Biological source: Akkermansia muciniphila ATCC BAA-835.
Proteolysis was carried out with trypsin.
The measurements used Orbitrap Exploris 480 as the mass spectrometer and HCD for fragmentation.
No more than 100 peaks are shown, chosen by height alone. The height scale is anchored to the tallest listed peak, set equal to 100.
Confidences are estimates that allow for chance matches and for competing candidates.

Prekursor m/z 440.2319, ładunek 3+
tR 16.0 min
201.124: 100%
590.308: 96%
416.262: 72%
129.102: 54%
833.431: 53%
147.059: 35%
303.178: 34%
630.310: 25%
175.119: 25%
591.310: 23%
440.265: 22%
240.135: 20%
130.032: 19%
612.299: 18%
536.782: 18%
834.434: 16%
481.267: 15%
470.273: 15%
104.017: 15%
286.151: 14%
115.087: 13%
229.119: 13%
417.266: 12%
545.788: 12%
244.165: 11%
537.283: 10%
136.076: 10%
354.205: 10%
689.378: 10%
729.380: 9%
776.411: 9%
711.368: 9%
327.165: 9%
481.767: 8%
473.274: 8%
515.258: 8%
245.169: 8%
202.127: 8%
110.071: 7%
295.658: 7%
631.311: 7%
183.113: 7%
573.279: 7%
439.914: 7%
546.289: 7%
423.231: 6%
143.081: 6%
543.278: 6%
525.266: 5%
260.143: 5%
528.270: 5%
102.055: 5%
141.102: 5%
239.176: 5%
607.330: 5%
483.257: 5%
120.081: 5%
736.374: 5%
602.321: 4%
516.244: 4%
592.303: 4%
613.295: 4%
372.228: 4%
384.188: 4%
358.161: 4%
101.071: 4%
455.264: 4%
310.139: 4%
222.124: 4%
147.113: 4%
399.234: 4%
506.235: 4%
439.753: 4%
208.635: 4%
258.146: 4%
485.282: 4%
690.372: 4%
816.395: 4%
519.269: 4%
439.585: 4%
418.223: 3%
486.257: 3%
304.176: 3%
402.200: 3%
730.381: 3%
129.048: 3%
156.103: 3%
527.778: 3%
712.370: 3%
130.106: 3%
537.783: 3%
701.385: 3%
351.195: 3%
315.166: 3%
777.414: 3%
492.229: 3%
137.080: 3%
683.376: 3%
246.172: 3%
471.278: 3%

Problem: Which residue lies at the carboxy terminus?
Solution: Arginine, R.

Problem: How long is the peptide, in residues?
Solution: The peptide has 11 residues.

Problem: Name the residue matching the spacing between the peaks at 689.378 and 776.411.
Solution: The two peaks differ by 87.033; this matches serine (S), residue mass 87.032.

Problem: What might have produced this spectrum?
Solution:
1) DLEKGSVC[Propionamide]LQR | 90%

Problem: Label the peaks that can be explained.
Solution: {"201.124": "a2", "590.308": "y4", "416.262": "y3", "833.431": "y7", "303.178": "y2", "630.310": "b6", "175.119": "y1", "591.310": "y4 13C", "240.135": "int(EK-H2O)", "612.299": "b6-H2O", "536.782": "y9-H2O^2", "834.434": "y7 13C", "481.267": "y8^2", "286.151": "y2-NH3", "229.119": "b2", "417.266": "y3 13C", "545.788": "y9^2", "537.283": "y9-H2O^2 13C", "689.378": "y5", "729.380": "b7", "776.411": "y6", "711.368": "b7-H2O", "481.767": "y8^2 13C", "202.127": "a2 13C", "295.658": "y4^2", "631.311": "b6 13C", "573.279": "y4-NH3", "546.289": "y9^2 13C", "543.278": "b5", "525.266": "b5-H2O", "102.055": "immonium E", "358.161": "b3", "101.071": "immonium Q", "399.234": "y3-NH3", "208.635": "y3^2", "258.146": "int(EK)", "486.257": "b4", "402.200": "int(EKGS)", "730.381": "b7 13C", "712.370": "b7-H2O 13C", "537.783": "y9-H2O^2 13C2", "701.385": "a7", "315.166": "int(EKG)", "777.414": "y6 13C"}